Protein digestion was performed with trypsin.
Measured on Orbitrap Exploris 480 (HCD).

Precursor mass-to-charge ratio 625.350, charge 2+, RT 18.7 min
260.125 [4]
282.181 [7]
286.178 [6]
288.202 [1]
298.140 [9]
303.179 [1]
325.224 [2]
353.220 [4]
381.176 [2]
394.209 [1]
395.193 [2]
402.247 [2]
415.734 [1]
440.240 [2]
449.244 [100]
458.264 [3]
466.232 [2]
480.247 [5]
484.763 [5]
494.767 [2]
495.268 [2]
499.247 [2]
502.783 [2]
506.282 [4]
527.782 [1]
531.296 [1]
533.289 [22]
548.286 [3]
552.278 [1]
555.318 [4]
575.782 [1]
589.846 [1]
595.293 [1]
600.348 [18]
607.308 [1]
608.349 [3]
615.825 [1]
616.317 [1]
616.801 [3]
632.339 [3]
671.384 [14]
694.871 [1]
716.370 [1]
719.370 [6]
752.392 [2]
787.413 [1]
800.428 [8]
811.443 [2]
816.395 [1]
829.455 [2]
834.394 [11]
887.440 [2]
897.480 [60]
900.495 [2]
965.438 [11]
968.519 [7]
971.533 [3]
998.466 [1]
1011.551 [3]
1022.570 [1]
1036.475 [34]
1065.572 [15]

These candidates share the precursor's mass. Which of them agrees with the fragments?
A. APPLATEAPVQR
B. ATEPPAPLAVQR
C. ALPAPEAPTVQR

Option: C; peptide: ALPAPEAPTVQR.

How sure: confident
Ion assignments:
ion	m/z
y8++	449.244
y8+	897.480
y10++	533.289
y5+	600.348
y10+	1065.572
y6+	671.384
APE internal	298.140
y7+	800.428
y9+	968.519
b3+	282.181
y9++	484.763
b4+	353.220
b7-H2O+	632.339
y8-H2O++	440.240
PAPEA internal	466.232
y3+	402.247
PAPE internal	395.193
a4+	325.224
y2+	303.179
Looks chimeric with: TIAMDSTEGLGR [z=2] - b3+ 286.178, y7+ 719.370, y8+ 834.394, y9+ 965.438, y10+ 1036.475